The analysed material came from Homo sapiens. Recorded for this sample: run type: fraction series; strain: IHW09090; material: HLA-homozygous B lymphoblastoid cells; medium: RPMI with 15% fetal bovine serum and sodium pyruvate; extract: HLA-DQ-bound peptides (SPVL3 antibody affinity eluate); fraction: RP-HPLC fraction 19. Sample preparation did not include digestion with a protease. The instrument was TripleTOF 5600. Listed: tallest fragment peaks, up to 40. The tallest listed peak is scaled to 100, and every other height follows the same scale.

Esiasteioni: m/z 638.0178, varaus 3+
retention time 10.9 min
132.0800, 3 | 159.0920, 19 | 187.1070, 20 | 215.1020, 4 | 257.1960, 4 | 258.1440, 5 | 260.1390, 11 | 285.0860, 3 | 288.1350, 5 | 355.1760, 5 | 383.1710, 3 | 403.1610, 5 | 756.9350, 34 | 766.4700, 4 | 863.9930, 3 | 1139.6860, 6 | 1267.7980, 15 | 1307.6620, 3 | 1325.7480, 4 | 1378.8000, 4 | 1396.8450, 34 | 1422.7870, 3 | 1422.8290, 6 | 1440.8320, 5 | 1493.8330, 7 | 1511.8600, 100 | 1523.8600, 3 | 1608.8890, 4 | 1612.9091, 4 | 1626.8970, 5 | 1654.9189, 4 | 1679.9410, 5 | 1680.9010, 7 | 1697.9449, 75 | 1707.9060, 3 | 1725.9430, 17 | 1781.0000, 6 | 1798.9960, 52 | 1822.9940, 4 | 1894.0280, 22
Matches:
#1 (ac)-ATWDEKAVTRRAKVAPA [99%]
Formula: C84H138N26O25
Precursor mass error: -0.6 ppm
From protein: Voltage-gated hydrogen channel 1 (HVCN1, Q96D96)
Organism: Homo sapiens
Identified fragments: 187.11 -> y2+; 258.14 -> y3+; 1139.69 -> y11+; 1267.80 -> y12+; 1396.85 -> y13+; 1511.86 -> y14+; 1697.94 -> y15+; 1799.00 -> y16+; 215.10 -> b2+; 1654.92 -> b14+; 1725.94 -> b15+; 1822.99 -> b16+; 1493.83 -> y14-H2O+; 1679.94 -> y15-H2O+; 1680.90 -> y15-NH3+; 1781.00 -> y16-H2O+; 383.17 -> b3-H2O+; 1707.91 -> b15-H2O+; 260.14 -> internal TW-CO; 288.14 -> internal TW; 403.16 -> internal TWD; 159.09 -> immonium W